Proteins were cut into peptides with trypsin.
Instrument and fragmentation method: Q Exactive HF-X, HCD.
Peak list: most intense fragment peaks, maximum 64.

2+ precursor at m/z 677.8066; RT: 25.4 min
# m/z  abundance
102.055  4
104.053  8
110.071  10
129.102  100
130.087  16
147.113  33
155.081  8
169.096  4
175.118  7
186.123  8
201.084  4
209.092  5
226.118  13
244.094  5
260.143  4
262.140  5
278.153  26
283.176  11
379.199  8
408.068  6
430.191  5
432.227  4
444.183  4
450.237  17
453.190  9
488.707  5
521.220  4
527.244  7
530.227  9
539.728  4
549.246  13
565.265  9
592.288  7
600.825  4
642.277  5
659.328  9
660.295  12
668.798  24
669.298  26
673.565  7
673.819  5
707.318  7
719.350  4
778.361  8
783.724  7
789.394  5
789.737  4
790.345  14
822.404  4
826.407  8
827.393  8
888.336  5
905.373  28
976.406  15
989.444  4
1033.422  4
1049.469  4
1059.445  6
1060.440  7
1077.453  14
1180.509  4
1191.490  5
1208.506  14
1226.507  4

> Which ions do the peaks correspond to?
y1 147.113
y2 278.153
y3 379.199
y4 450.237
y5 565.265
b6 790.345
b7 905.373
b7++ 453.190
b8 976.406
b8++ 488.707
b9 1077.453
b10 1208.506
y1-H2O 129.102
y1-NH3 130.087
y2-H2O 260.143
y4-H2O 432.227
b7-NH3 888.336
b7-H2O++ 444.183
b9-H2O 1059.445
b9-NH3 1060.440
b9-H2O++ 530.227
a9 1049.469
a10 1180.509
parent-H2O++ 668.798
parent-NH3++ 669.298
Imm-E 102.055
Imm-M 104.053

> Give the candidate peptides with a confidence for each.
{"QERNFDDATMK": 0.99}